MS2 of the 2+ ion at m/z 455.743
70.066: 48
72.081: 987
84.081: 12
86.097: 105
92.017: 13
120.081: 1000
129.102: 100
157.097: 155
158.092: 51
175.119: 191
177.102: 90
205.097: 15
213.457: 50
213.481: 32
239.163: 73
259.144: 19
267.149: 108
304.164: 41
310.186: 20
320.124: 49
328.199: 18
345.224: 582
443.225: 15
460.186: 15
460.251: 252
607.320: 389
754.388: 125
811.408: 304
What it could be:
#1 VGFMK(+43.01)TGK | very low, 35%
Neutral mass: 909.471 Da
Fragment matches: 72.081 immonium V | 84.081 immonium K-NH3 | 120.081 immonium F | 129.102 a2 | 157.097 b2 | 177.102 internal-GF-CO | 205.097 internal-GF | 304.164 b3 | 607.320 y5 | 754.388 y6 | 811.408 y7

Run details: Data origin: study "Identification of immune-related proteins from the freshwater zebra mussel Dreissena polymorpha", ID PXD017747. This sample is of Dreissena polymorpha origin. Digestion was done with trypsin. The peptides were measured on Q Exactive HF.